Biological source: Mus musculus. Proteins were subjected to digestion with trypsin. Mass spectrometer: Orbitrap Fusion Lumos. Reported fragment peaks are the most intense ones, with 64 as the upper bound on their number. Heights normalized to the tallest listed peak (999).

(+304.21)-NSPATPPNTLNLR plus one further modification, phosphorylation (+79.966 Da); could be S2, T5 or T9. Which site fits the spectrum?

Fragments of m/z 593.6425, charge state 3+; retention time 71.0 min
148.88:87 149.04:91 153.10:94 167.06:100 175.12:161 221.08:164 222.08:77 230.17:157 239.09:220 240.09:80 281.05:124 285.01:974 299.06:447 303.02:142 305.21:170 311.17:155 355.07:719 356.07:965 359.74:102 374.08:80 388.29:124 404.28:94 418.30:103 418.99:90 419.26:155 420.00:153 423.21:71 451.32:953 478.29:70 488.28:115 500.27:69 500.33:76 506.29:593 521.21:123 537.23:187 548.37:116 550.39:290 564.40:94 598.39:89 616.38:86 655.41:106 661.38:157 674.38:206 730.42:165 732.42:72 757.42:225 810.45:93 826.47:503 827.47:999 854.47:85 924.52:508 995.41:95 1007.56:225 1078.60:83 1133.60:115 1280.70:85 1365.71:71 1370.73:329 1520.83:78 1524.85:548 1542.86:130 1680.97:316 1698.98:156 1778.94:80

Site assignment: T5 ((+304.21)-NSPAT(+79.97)PPNTLNLR). There is a fit between b_2 at 506.29 and b_4 at 674.38 and T5, and none between b_2 at 506.29 and b_4 at 674.38 and S2. T5 fits y_6 at 730.42, y_7 at 827.47 and y_8 at 924.52; the alternative, T9, fails to.

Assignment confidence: very high
Peak identities: 827.47 (y_7) | 506.29 (b_2) | 924.52 (y_8) | 757.42 (b_5-H3PO4) | 1007.56 (y_9-H3PO4) | 674.38 (b_4) | 305.21 (intact tag) | 730.42 (y_6) | 175.12 (y_1) | 419.26 (b_1) | 488.28 (b_2-H2O) | 810.45 (y_7-NH3) | 616.38 (y_5) | 854.47 (b_6-H3PO4) | 1078.60 (y_10-H3PO4) | 478.29 (a_2)